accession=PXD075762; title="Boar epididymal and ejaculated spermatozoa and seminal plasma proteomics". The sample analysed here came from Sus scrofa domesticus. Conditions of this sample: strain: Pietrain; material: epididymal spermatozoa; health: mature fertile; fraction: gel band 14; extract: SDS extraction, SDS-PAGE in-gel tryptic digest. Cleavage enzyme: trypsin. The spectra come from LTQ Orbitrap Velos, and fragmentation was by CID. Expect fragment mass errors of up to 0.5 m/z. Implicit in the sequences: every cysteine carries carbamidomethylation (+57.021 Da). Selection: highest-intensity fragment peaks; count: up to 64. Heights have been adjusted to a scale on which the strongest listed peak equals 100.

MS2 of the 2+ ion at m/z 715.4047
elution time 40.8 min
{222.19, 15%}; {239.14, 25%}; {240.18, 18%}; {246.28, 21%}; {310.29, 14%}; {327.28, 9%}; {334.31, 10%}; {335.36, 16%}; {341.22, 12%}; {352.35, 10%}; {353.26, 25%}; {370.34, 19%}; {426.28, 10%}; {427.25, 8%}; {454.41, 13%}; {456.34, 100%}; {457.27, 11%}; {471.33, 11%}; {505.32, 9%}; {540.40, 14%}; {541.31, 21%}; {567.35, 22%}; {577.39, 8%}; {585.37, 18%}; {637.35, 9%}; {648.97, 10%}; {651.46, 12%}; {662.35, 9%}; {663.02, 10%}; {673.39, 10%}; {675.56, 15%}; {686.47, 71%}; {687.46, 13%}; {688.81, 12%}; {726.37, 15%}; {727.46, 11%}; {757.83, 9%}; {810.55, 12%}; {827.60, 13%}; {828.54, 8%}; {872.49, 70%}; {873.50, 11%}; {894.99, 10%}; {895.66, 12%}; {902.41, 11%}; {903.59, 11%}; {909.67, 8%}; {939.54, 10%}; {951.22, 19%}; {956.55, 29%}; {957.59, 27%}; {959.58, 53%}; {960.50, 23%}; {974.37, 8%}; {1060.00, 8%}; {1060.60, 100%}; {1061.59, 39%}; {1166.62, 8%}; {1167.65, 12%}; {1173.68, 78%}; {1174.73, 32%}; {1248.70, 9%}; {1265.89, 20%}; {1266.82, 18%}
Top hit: QKITSWTEPIVK (prob. 0.99)
Modifications: none
Monoisotopic mass: 1428.7977 Da
Explained intensity: 67%
Cleavages seen: 9 of 11
Observed mass: 1428.795 Da
Order not fixed by the main ion series: P9-I10, V11-K12
Interpreted peaks:
y4 456.34
y9 1060.60
y10 1173.68
y6 686.47
y7 872.49
y8 959.58
y9+i 1061.59
y10+i 1174.73
b8-H2O 956.55
b3-NH3 353.26
b2-H2O 239.14
y8+i 960.50
y5-H2O 567.35
y2 246.28
b5-NH3 541.31
b3 370.34
y5 585.37
b6-H2O 726.37
b5-H2O 540.40
y6+i 687.46
y11(2+) 651.46
b10-NH3 1167.65
y3-H2O 341.22
y4+i 457.27
y7+i 873.50
b4 471.33
b3-H2O 352.35
b10-H2O 1166.62